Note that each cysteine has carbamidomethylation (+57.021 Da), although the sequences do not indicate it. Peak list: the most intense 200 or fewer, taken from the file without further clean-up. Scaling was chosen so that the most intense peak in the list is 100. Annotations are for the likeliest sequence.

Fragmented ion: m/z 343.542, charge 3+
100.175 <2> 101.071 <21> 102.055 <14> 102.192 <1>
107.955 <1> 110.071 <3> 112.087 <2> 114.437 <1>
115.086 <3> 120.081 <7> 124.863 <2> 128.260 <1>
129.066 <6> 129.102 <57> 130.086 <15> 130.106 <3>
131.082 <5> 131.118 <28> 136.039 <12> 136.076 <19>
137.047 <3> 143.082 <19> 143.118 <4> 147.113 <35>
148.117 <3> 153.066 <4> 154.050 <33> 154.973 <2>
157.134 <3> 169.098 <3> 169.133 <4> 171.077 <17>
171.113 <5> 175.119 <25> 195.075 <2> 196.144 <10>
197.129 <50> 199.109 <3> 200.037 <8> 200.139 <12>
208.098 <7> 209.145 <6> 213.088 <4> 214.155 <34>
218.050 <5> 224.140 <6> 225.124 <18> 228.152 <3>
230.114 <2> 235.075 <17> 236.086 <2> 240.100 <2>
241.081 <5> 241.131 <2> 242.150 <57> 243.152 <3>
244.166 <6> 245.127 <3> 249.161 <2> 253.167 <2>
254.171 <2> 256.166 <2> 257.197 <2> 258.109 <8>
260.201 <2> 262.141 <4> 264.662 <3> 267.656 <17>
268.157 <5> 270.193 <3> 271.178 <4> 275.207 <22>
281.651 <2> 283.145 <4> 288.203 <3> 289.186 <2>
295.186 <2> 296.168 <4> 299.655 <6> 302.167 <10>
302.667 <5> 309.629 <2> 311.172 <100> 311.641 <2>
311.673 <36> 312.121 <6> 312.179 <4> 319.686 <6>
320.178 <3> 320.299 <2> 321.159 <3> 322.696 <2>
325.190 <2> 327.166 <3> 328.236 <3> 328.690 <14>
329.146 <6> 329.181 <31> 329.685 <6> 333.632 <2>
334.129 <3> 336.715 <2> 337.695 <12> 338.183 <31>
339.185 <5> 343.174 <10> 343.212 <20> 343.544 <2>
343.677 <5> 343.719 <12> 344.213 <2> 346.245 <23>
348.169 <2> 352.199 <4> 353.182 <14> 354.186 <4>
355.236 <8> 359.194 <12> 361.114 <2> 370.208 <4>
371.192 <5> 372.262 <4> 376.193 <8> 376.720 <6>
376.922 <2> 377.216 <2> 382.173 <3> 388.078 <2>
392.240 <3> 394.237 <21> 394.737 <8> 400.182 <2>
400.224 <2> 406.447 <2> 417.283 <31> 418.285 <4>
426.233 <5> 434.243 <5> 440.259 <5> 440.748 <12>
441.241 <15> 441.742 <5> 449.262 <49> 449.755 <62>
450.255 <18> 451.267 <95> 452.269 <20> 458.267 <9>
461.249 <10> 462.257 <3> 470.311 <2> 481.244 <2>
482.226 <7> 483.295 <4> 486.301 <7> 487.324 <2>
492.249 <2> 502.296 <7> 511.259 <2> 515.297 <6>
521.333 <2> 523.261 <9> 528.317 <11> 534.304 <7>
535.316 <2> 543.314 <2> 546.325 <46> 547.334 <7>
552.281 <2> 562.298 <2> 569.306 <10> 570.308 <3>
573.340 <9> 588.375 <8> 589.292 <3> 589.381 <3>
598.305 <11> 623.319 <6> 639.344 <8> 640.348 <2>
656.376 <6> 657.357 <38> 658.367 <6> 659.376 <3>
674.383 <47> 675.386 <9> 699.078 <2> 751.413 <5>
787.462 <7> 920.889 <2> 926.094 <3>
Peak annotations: 101.071 is Q immonium; 102.055 is E immonium; 129.102 is y1-H2O; 130.086 is y1-NH3; 130.106 is y1-H2O isotope; 147.113 is y1; 148.117 is y1 isotope; 209.145 is y4^2; 214.155 is a2; 224.140 is b2-H2O; 225.124 is b2-NH3; 242.150 is b2; 243.152 is b2 isotope; 257.197 is y2-H2O; 264.662 is y5-H2O^2; 271.178 is AAK internal; 275.207 is y2; 328.236 is y3-H2O; 328.690 is y6-H2O^2; 329.146 is QEA internal; 329.181 is y6-NH3^2; 329.685 is y6-NH3^2 isotope; 337.695 is y6^2; 343.544 is prec^3; 346.245 is y3; 353.182 is IQE-H2O internal; 354.186 is IQE-H2O internal isotope; 355.236 is b3; 370.208 is QIQ internal; 371.192 is IQE internal; 394.237 is y7^2; 394.737 is y7^2 isotope; 400.182 is QEAA internal; 417.283 is y4; 418.285 is y4 isotope; 449.262 is y8-H2O^2; 449.755 is y8-NH3^2; 450.255 is y8-NH3^2 isotope; 458.267 is y8^2; 483.295 is b4; 528.317 is y5-H2O; 546.325 is y5; 656.376 is y6-H2O; 657.357 is y6-NH3; 674.383 is y6; 675.386 is y6 isotope; 787.462 is y7
Candidate: IQIQEAAKK
ID confidence: 0.99
Mods: none
Elemental formula: C45H81N13O14
Calculated monoisotopic mass: 1027.6026 Da
Share of listed intensity explained: 43%
Protein match: Testican-2 (SPOCK2, Q92563)
Residues: 320-328
Species: Homo sapiens
Stretches of unproven order: none

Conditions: Organism(s): Homo sapiens. The peptides come from proteins digested with trypsin. The spectra were recorded with HCD fragmentation.